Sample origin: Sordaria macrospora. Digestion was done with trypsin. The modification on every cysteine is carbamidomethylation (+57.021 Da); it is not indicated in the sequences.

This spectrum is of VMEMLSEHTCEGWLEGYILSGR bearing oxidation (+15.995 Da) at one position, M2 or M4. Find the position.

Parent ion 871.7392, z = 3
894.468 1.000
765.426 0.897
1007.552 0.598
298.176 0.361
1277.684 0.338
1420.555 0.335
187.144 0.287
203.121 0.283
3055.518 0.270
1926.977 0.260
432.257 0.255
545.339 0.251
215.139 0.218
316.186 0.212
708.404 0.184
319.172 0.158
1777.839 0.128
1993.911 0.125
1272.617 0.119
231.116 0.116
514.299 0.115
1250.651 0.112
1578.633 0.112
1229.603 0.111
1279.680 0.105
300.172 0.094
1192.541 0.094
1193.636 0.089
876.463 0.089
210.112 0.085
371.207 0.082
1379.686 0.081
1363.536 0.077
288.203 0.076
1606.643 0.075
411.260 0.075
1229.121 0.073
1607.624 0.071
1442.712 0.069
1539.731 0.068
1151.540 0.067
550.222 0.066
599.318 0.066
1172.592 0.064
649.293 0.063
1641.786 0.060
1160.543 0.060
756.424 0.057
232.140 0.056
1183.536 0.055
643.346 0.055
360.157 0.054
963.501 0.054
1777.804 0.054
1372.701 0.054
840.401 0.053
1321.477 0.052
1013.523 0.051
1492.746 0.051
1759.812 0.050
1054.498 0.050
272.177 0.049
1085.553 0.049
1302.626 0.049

Checked against b2 at 231.116 and b3 at 360.157: M4 fits, no fit for M2. The modification is placed on M4, which gives VMEM(ox)LSEHTCEGWLEGYILSGR.

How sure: 0.90
Explained peaks:
a2: 203.121
b2: 231.116
y2: 232.140
internal WL-CO: 272.177
internal WL: 300.172
y3: 319.172
b3: 360.157
y4: 432.257
y5: 545.339
y6: 708.404
y7: 765.426
y8-H2O: 876.463
y8: 894.468
y9: 1007.552
y20-NH3 2+: 1183.536
y10: 1193.636
y11: 1250.651
b11: 1363.536
y12: 1379.686
b12: 1420.555
y13: 1539.731
a13: 1578.633
b13: 1606.643
y15-H2O: 1759.812
y15: 1777.839
y17: 1993.911